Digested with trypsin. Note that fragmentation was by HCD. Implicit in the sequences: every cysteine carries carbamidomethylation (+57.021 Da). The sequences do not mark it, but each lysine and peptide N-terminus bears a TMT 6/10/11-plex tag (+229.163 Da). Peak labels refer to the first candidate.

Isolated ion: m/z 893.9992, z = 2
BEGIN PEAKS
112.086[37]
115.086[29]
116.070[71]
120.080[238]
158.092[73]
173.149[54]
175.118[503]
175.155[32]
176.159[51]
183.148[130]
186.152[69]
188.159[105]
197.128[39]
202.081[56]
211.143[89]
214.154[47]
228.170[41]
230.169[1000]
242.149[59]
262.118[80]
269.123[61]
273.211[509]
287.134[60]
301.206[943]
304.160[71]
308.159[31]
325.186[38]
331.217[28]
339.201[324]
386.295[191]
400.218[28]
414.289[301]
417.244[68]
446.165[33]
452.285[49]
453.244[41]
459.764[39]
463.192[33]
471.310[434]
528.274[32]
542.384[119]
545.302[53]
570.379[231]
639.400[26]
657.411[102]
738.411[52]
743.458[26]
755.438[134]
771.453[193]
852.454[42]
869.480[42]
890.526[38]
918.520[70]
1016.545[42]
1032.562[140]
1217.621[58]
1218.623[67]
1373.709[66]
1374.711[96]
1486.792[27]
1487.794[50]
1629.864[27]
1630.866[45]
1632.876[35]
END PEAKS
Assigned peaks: 175.118 = y1 +R; 304.160 = y2 +E; 417.244 = y3 +I; 545.302 = y4 +Q; 755.438 = y6 +PL; 869.480 = y7 +N; 1016.545 = y8 +F; 1217.621 = y10 +SN; 1373.709 = y12 +GV; 1486.792 = y13 +I; 301.206 = b1 +A; 414.289 = b2 +I; 471.310 = b3 +G; 570.379 = b4 +V; 657.411 = b5 +S; 771.453 = b6 +N; 918.520 = b7 +F; 1032.562 = b8 +N; 158.092 = y1-NH3; 287.134 = y2-NH3; 400.218 = y3-NH3; 528.274 = y4-NH3; 738.411 = y6-NH3; 852.454 = y7-NH3; 639.400 = b5-H2O; 273.211 = a1; 386.295 = a2; 542.384 = a4; 743.458 = a6; 890.526 = a7; 183.148 = internal PL-CO; 202.081 = internal SN; 211.143 = internal PL; 214.154 = internal LQ-CO; 242.149 = internal LQ; 262.118 = internal NF; 325.186 = internal NPL; 339.201 = internal PLQ; 452.285 = internal PLQI; 453.244 = internal NPLQ; 463.192 = internal SNFN; 112.086 = immonium R-NH3; 120.080 = immonium F; 230.169 = intact tag; 1218.623 = y10 isotope; 1374.711 = y12 isotope
Best hit: AIGVSNFNPLQIER
Match probability: 99%
Formula: C77[13C]4H132N21[15N]O23
Mass error: -5.7 ppm
Backbone bonds with an ion: 12 of 13
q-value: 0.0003
Residues whose order the peaks leave open: P9-L10